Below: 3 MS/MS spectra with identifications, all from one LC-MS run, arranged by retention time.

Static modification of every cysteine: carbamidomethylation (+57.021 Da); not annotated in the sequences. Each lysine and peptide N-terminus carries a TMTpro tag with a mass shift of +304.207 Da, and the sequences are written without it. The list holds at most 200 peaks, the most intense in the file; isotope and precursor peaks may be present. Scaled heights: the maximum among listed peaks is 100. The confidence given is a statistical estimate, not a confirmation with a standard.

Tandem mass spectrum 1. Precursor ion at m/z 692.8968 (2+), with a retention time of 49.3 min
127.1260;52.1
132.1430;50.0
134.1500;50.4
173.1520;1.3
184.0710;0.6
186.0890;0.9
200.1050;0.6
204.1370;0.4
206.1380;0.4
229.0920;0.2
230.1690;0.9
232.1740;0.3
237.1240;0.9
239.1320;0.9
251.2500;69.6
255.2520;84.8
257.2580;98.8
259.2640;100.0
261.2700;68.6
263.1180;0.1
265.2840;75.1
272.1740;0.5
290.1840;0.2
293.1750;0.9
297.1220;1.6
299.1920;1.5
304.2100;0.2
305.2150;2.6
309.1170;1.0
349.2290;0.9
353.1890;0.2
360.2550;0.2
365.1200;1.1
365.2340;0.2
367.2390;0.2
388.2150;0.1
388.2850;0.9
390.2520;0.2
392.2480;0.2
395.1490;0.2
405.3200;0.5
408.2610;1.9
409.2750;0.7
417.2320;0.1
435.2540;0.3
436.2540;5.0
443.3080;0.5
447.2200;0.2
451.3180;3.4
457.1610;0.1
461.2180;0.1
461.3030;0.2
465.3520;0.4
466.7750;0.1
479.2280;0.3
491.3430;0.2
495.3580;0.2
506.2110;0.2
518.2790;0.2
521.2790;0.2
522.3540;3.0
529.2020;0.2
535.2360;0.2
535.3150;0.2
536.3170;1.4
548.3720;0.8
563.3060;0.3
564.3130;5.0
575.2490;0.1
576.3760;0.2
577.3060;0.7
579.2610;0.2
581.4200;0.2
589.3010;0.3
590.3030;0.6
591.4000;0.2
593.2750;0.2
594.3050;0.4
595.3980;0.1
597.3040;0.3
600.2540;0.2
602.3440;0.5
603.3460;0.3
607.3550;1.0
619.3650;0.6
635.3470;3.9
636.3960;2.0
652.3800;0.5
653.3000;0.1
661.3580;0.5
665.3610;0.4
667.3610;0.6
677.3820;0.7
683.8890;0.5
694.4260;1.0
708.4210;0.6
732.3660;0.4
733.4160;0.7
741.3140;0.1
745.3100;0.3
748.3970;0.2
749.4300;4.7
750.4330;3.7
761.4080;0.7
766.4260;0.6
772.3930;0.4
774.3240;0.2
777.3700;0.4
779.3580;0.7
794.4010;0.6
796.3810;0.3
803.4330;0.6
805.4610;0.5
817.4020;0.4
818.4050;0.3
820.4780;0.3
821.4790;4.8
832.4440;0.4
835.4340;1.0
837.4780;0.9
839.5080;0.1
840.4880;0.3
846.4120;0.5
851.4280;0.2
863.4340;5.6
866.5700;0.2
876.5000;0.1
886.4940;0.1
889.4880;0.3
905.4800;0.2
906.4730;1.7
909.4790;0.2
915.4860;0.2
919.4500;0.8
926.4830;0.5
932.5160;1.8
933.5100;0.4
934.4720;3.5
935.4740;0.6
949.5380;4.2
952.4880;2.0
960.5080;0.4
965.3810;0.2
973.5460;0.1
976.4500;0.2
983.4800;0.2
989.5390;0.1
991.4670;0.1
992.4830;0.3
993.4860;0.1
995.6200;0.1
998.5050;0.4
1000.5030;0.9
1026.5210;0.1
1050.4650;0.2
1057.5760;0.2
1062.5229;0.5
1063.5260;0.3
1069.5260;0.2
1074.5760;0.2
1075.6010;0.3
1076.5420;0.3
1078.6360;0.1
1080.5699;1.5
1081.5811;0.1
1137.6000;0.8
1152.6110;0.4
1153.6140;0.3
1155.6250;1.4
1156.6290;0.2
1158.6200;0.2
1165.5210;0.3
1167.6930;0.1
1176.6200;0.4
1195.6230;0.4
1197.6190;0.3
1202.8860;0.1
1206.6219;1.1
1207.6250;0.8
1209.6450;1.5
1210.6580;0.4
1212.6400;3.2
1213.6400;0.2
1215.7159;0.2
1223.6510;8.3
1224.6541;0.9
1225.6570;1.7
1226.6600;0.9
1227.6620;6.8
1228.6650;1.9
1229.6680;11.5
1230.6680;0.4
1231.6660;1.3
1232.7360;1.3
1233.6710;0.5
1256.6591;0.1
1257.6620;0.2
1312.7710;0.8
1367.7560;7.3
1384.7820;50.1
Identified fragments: y1 +K 451.3180, y2 +A 522.3540, y3 +N 636.3960, y5 +AN 821.4790, y6 +Q 949.5380, b1 +M 436.2540, b2 +Q 564.3130, b3 +A 635.3470, b5 +NN 863.4340, b6 +A 934.4720, y3-17 619.3650, y4-17 733.4160, y6-17 932.5160, b4-17 732.3660, b5-17 846.4120, a1 408.2610, a2 536.3170, a3 607.3550, a5 835.4340, a6 906.4730, p-18^2 683.8890, p 1384.7820, cleaved tag 305.2150, reporter 127.1260, reporter 132.1430, reporter 134.1500, b6 M+1 935.4740
Best hit: MQANNAK
How sure: 90%

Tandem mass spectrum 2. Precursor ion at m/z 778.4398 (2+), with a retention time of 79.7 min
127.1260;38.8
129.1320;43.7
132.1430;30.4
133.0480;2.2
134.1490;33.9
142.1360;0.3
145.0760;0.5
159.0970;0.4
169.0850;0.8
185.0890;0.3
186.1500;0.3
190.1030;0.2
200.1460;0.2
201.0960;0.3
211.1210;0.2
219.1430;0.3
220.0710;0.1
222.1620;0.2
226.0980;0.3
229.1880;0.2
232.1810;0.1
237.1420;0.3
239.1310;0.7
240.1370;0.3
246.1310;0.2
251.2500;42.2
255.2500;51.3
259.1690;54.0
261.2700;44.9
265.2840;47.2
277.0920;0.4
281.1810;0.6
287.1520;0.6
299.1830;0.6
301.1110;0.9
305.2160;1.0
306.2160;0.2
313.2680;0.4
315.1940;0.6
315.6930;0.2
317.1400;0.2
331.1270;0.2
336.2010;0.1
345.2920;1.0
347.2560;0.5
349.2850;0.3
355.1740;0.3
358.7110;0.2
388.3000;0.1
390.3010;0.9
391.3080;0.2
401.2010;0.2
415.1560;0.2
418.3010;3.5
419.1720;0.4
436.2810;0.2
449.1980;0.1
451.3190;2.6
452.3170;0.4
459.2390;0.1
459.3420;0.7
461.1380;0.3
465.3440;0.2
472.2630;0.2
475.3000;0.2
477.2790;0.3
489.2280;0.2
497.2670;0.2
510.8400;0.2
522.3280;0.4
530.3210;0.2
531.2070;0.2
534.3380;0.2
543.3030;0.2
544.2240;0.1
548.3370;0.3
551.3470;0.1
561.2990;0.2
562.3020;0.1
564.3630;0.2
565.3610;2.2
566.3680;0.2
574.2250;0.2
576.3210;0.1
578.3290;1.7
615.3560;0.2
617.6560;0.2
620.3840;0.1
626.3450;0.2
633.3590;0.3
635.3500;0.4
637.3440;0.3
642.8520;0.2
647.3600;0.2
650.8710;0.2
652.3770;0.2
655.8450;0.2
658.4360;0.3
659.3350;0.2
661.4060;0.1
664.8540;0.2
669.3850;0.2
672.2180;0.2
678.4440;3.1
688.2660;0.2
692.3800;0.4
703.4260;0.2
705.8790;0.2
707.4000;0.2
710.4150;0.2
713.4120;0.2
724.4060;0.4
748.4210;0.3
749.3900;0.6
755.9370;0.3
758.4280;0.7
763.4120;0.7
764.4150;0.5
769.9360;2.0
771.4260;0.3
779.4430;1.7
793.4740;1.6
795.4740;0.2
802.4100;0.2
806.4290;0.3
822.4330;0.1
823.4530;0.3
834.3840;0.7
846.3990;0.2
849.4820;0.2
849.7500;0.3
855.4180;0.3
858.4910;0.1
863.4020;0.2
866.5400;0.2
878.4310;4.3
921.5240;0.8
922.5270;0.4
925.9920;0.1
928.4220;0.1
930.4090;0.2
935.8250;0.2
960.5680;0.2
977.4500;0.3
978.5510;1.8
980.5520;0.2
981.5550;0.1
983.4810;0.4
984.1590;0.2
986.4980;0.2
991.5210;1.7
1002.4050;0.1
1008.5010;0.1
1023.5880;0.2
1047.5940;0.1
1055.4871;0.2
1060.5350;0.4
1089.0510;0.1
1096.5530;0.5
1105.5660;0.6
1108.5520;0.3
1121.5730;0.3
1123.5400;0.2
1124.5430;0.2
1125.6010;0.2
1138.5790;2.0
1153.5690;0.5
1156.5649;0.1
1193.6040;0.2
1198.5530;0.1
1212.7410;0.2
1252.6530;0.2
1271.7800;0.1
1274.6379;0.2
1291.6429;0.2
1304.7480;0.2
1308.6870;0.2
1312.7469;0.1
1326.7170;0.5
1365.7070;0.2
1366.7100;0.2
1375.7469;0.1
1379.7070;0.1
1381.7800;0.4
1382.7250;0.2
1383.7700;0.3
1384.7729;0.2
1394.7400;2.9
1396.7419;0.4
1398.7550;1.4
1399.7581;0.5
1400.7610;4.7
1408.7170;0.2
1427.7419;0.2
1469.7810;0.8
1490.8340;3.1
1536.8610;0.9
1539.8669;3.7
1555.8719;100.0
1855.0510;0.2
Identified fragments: y1 +K 451.3190, y2 +N 565.3610, y3 +L 678.4440, y4 +D 793.4740, y5 +Q 921.5240, y6 +G 978.5510, y7 +C 1138.5790, b1 +L 418.3010, b2 +C 578.3290, b3 +G 635.3500, b4 +Q 763.4120, b5 +D 878.4310, b6 +L 991.5210, b7 +N 1105.5660, y2-17 548.3370, a1 390.3010, p-17^2 769.9360, p 1555.8719, cleaved tag 305.2160, reporter 127.1260, reporter 129.1320, reporter 132.1430, reporter 134.1490, cleaved tag M+1 306.2160, a1 M+1 391.3080, y2 M+1 566.3680, b4 M+1 764.4150, y5 M+1 922.5270
Best hit: LCGQDLNK
How sure: 90%

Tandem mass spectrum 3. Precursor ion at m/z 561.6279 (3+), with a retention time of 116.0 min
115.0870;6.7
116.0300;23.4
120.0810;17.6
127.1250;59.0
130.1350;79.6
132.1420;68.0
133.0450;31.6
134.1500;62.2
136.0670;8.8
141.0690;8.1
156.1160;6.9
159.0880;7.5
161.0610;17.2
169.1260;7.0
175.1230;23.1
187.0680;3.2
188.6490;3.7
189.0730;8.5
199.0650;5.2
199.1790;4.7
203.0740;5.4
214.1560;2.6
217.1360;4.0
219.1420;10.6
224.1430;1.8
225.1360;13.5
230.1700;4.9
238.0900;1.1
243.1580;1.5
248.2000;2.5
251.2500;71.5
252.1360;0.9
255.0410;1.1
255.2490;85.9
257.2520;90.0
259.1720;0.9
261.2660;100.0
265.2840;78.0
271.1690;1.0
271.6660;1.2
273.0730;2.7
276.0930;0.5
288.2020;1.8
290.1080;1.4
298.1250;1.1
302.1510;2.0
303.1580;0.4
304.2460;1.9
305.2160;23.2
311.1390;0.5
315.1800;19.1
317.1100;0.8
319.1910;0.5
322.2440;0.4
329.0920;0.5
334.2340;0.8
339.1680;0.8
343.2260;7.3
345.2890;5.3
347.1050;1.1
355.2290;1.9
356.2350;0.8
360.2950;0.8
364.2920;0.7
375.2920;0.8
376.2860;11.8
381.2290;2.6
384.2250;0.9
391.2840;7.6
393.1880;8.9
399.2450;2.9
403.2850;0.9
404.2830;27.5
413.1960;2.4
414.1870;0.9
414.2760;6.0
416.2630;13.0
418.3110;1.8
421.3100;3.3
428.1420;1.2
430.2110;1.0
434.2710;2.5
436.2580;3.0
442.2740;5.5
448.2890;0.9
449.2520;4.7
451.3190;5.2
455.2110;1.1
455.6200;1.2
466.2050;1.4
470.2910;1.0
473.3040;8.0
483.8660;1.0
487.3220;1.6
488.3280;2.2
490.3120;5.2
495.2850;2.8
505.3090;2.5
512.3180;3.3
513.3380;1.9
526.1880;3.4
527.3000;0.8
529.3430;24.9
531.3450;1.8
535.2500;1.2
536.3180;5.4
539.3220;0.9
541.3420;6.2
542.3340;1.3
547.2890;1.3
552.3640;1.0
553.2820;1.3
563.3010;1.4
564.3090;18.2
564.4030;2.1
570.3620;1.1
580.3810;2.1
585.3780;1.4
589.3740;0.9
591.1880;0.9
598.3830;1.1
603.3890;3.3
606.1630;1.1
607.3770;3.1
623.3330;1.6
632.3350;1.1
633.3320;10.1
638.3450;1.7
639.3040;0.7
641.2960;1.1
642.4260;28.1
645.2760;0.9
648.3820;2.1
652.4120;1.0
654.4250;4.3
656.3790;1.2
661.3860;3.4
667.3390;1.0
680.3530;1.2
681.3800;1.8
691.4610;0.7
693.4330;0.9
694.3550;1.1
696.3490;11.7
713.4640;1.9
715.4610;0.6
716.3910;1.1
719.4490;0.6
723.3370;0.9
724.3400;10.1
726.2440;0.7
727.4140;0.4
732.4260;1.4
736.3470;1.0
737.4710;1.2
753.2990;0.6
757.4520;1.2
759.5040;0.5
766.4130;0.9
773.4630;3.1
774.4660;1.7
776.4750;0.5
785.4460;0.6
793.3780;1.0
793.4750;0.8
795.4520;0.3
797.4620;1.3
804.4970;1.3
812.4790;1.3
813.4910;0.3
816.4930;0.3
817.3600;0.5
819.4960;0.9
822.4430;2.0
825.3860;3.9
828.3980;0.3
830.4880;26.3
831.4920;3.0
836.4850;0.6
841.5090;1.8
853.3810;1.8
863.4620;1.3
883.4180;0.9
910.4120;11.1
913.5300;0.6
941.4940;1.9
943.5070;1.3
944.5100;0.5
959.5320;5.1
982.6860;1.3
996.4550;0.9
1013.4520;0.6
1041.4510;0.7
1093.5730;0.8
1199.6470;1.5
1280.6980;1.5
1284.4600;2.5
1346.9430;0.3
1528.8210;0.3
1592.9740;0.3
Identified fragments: y2 +LR 288.2020, y3 +Q 416.2630, y4 +I 529.3430, y5 +L 642.4260, y6 +M 773.4630, y7 +G 830.4880, y8 +E 959.5320, b1 +V 404.2830, b2 +C 564.3090, b3 +C 724.3400, b4 +E 853.3810, b5 +G 910.4120, b6 +M 1041.4510, y4-17 512.3180, a1 376.2860, a2 536.3180, a3 696.3490, a4 825.3860, a6 1013.4520, reporter 127.1250, reporter 130.1350, reporter 132.1420, reporter 134.1500, y6 M+1 774.4660, y7 M+1 831.4920
Best hit: VCCEGMLIQLR
How sure: 99%

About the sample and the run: Source species: Cricetulus griseus. Sample conditions: run type: fraction series; strain: CHO-K1 GS; material: cells; extract: tryptic peptides, high pH reversed-phase fraction; fraction: fraction 3. Proteins were digested with trypsin. Mass spectrometer: timsTOF Pro.